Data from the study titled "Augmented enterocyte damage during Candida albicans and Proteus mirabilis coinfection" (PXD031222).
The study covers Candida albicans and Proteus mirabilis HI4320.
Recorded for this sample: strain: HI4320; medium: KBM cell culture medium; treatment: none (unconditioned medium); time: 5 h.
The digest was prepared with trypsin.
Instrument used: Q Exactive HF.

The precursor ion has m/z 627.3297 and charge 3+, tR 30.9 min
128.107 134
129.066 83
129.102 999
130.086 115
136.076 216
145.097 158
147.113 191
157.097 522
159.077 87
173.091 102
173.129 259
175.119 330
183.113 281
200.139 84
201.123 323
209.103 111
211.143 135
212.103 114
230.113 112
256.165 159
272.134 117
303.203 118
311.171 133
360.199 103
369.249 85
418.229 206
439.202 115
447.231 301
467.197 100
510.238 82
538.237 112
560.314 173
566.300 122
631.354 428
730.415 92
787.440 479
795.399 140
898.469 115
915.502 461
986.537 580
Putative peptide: GVVTASAGNHAQGVALSANR
Est. probability: 99%
Modifications: none
Monoisotopic mass: 1878.9660 Da
Explained intensity: 76%
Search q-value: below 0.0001
Protein match: L-threonine dehydratase (ilvA, B4F1U4)
Species: Proteus mirabilis
Stretches of unproven order: G1-V2, T4-H10, A18-N19
Fragment annotation: a2 129.102 | y10 986.537 | b2 157.097 | y8 787.440 | y9 915.502 | y6 631.354 | y1 175.119 | internal VT 201.123 | y4 447.231 | internal VT-H2O 183.113 | internal VT-CO 173.129 | y5 560.314 | b3 256.165 | internal TA-CO 145.097 | y2-NH3 272.134 | y9-NH3 898.469 | internal ASA-H2O 212.103 | internal ASA 230.113 | internal HA 209.103 | y3 360.199 | internal TA 173.091 | y7 730.415 | internal AS 159.077 | internal AG 129.066